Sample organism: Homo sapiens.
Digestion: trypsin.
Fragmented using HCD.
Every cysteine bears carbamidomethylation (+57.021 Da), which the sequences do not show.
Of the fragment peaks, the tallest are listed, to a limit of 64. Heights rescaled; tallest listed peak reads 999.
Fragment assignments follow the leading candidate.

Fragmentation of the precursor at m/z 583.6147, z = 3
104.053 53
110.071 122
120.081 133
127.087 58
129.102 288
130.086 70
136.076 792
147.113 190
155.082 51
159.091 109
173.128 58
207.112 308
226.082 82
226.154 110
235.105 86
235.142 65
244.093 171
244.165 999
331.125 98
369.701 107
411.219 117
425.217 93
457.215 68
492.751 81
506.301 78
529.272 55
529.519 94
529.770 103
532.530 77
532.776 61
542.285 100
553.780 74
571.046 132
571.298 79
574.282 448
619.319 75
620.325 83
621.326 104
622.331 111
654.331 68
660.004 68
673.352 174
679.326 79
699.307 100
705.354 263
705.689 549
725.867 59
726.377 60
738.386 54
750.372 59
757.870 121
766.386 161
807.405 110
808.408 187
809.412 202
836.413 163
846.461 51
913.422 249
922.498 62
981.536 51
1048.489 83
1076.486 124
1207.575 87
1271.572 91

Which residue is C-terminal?
K = lysine.

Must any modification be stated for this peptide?
Yes. To report: oxidation on M7.

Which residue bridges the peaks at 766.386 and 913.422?
The gap equals 147.036 and corresponds to methionine (M) with oxidation, which has a residue mass of 147.035.

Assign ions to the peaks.
y1 +K: 147.113
y2 +P: 244.165
y5 +SQD: 574.282
y6 +V: 673.352
y7 +Y: 836.413
y12^2: 757.870
b2 +AY: 235.105
b5 +LRD: 619.319
b6 +F: 766.386
b7 +M(ox): 913.422
b7^2: 457.215
b8 +Y: 1076.486
y1-H2O: 129.102
y1-NH3: 130.086
y2-H2O: 226.154
y12-CH4SO^2: 725.867
a2: 207.112
a8: 1048.489
int(QD): 244.093
int(SQD): 331.125
immonium M: 104.053
immonium F: 120.081
immonium Y: 136.076

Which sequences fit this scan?
AYLRDFM(ox)YVSQDPK
Est. probability: 99%

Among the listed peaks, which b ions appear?
b2, b5, b6, b7 and b8.